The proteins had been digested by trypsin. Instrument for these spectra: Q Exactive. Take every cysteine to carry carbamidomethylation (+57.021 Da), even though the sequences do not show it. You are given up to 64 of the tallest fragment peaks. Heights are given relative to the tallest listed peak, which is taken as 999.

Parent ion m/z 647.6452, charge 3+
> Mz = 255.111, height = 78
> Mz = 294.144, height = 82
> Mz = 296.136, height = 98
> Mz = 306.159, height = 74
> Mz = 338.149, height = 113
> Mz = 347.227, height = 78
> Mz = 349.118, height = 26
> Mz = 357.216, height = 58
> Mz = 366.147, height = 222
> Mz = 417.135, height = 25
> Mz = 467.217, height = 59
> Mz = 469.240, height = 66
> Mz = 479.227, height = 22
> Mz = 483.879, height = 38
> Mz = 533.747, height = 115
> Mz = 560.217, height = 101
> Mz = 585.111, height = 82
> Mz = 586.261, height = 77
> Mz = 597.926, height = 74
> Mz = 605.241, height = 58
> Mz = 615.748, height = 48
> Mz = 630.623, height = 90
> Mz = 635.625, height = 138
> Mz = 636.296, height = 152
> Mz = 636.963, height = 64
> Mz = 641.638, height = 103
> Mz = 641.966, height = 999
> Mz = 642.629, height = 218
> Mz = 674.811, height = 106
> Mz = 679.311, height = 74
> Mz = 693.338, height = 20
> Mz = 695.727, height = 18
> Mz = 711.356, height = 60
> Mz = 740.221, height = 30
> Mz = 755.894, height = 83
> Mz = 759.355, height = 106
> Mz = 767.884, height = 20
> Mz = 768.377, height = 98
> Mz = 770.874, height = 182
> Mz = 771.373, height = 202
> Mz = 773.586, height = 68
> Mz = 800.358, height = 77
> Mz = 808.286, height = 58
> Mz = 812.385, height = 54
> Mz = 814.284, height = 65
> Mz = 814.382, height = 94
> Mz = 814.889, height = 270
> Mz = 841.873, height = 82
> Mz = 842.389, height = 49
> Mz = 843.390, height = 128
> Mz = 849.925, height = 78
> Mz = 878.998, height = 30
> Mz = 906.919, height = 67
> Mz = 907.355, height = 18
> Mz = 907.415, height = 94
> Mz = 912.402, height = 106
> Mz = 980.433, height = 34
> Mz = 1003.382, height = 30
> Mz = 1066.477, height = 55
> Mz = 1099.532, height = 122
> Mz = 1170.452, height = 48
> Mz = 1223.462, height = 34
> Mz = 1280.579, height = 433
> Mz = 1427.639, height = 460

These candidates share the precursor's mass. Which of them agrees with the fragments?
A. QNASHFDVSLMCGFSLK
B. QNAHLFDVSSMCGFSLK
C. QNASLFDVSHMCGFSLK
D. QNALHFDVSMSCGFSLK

Result: C, QNASLFDVSHMCGFSLK.

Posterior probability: 0.90
Fragment assignments: 347.227 y3, 711.356 y6, 842.389 y7, 1066.477 y9, 533.747 y9^2, 1280.579 y11, 1427.639 y12, 770.874 y13^2, 814.382 y14^2, 906.919 y16^2, 1099.532 b10, 693.338 y6-18, 296.136 b3-18, 641.638 precursor-18^3, 641.966 precursor-17^3, 771.373 y13^2 isotope, 907.415 y16^2 isotope